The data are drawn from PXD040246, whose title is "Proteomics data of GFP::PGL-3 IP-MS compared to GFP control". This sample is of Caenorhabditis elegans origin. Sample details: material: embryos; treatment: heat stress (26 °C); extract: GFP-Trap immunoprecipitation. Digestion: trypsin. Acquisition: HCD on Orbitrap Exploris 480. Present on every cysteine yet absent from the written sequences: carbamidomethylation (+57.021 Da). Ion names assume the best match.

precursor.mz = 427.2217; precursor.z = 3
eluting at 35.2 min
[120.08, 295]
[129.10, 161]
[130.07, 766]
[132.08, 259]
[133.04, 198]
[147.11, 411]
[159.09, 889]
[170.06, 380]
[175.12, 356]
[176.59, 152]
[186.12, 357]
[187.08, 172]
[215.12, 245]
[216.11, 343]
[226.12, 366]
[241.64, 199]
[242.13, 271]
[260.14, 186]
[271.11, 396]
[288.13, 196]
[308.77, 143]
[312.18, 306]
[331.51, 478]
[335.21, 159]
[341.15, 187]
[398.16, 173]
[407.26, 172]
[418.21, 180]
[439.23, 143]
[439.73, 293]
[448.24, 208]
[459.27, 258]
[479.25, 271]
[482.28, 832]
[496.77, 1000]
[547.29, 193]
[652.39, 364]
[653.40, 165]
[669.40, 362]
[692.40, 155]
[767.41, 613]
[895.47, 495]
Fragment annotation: 175.12 = y_1 +R, 312.18 = y_2 +H, 482.28 = y_4 +GL, 241.64 = y_4 2+, 652.39 = y_6 +GL, 767.41 = y_7 +D, 895.47 = y_8 +Q, 448.24 = y_8 2+, 496.77 = y_9 2+ +P, 331.51 = y_9 3+, 547.29 = y_10 2+ +T, 288.13 = b_2 +WT, 439.23 = y_8-H2O 2+, 439.73 = y_8-NH3 2+, 260.14 = a_2, 226.12 = int(PQ), 341.15 = int(PQD), 398.16 = int(PQDG), 159.09 = immonium W
Proposed peptide: WTPQDGLGLHR (99%)
Explained intensity: 54%; Bonds covered: 8 of 10; Protein's organism: Caenorhabditis elegans; Order not fixed by the main ion series: G6-L7, G8-L9